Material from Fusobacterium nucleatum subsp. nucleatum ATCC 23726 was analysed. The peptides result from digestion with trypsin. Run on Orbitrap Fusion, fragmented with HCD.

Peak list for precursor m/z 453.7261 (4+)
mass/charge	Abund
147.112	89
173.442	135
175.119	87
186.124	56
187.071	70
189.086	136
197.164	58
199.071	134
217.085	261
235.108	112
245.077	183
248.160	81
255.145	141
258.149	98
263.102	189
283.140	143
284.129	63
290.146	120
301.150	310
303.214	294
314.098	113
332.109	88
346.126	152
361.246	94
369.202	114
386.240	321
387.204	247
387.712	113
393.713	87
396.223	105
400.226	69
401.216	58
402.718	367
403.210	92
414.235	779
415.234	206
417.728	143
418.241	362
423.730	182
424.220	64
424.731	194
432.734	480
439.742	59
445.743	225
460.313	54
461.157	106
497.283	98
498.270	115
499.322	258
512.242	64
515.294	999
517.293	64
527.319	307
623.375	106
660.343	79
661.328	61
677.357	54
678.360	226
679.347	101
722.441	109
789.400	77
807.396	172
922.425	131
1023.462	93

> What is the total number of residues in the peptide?
A total of 15 residues.

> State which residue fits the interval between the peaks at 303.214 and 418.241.
Observed difference: 115.027. Matching residue: asparagine (N) with deamidation. Residue mass: 115.027.

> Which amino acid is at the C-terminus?
Lysine (K).

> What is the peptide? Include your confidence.
KGDIIFDTDEYPN[+0.9840]RK [98%]

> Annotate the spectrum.
147.112 y1
186.124 b2
235.108 internal FD-CO
245.077 internal DE
258.149 y4^2
263.102 internal FD
283.140 b3-H2O
284.129 b3-NH3
301.150 b3
303.214 y2
314.098 internal DTD-H2O
332.109 internal DTD
346.126 internal TDE
386.240 a4
396.223 b4-H2O
401.216 y3-NH3
414.235 b4
418.241 y3
497.283 y4-H2O
498.270 y4-NH3
499.322 a5
512.242 y8^2
515.294 y4
527.319 b5
661.328 y5-NH3
678.360 y5
807.396 y6
922.425 y7
1023.462 y8

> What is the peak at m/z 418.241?
mz=418.241; ion=y3; description=the last 3 residues (NRK), charge 1+